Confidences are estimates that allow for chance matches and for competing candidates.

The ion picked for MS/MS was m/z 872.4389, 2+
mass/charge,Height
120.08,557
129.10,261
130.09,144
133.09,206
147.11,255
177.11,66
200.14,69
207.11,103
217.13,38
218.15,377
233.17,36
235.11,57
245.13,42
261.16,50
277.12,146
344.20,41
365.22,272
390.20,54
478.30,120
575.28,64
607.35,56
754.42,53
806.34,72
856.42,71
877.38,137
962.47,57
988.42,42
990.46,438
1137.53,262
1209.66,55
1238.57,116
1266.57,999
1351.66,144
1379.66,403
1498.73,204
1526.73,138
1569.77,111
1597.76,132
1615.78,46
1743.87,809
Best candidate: SFNADRDAIFELFAK - near certain
Calculated mass: 1742.8628 Da
Error: +0.3 ppm
Bonds covered: 10 of 14
From protein: Nuclear localization sequence-binding protein (NSR1, P27476)
Protein's organism: Saccharomyces cerevisiae
Observed mass: 1742.863 Da
Stretches of unproven order: S1-F2, N3-D5, R6-D7
Assigned peaks:
- 1266.57: b11
- 1743.87: prec
- 120.08: Imm-F
- 990.46: b9
- 1379.66: b12
- 218.15: y2
- 365.22: y3
- 1137.53: b10
- 129.10: y1-H2O
- 147.11: y1
- 1498.73: a13
- 277.12: int. FE
- 130.09: y1-NH3
- 1351.66: a12
- 1526.73: b13
- 877.38: b8
- 1597.76: b14
- 478.30: y4
- 1569.77: a14
- 207.11: a2
- 806.34: b7
- 200.14: y2-H2O
- 235.11: b2
- 962.47: a9
- 607.35: y5
- 1209.66: y10
- 390.20: int. IFE
- 754.42: y6
- 261.16: int. IF
- 233.17: int. IF-CO

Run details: The study's record names Chlamydomonas reinhardtii and Saccharomyces cerevisiae. Sample conditions: material: cell lysate; medium: full medium with 2% glucose; extract: GFP-Trap co-immunoprecipitation, on-bead tryptic digest. Enzyme used for proteolysis: trypsin. MS/MS acquired on Q Exactive HF. Note that fragments of known charge are reported as if singly charged.